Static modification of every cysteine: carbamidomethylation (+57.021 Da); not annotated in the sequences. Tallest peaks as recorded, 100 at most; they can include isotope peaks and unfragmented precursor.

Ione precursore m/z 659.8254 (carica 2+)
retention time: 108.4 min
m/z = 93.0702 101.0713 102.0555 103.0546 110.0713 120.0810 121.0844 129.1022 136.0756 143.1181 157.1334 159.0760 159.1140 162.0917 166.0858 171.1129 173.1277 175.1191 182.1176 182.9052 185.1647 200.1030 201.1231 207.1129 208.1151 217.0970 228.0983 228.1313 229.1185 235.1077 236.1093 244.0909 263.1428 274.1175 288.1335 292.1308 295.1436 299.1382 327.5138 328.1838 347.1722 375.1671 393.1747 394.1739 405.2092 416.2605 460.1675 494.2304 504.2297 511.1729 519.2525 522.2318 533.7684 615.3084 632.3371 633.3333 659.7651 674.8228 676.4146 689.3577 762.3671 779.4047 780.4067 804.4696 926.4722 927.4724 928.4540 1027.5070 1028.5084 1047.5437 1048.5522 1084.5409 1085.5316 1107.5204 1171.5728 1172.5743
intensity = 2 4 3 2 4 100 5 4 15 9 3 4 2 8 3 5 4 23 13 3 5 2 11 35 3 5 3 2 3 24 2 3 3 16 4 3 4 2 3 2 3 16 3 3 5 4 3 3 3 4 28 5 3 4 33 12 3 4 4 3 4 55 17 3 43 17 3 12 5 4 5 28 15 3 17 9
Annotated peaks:
m/z 175.1191: y1 +R
m/z 405.2092: y3 +TE
m/z 519.2525: y4 +N
m/z 632.3371: y5 +I
m/z 779.4047: y6 +F
m/z 926.4722: y7 +F
m/z 1084.5409: y9 +GT
m/z 1171.5728: y10 +S
m/z 235.1077: b2 +FS
m/z 292.1308: b3 +G
m/z 393.1747: b4 +T
m/z 615.3084: y5-17
m/z 533.7684: y9-18^2
m/z 217.0970: b2-18
m/z 274.1175: b3-18
m/z 375.1671: b4-18
m/z 522.2318: b5-18
m/z 207.1129: a2
m/z 159.0760: internal GT
m/z 295.1436: internal FF
m/z 102.0555: imm(E)
m/z 120.0810: imm(F)
m/z 121.0844: imm(F) 13C
m/z 208.1151: a2 13C
m/z 236.1093: b2 13C
m/z 780.4067: y6 13C
m/z 927.4724: y7 13C
m/z 1172.5743: y10 13C
Candidate: FSGTFFINTER - confident, 99%
Mods: none
Theoretical neutral mass: 1317.6354 Da
Mass error: +0.7 ppm
Explained intensity: 69%
Bonds covered: 9 of 10
From protein: Thrombospondin-1 (THBS1, P07996)
Position in protein: 1008-1018
Taxon: Homo sapiens
Neutral mass: 1317.636 Da

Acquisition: Species: Homo sapiens. Experimental condition: strain: OVCAR433; material: exosomes from cell culture; health: epithelial ovarian cancer; method: Q Exactive LC-MS/MS. Acquired with HCD fragmentation.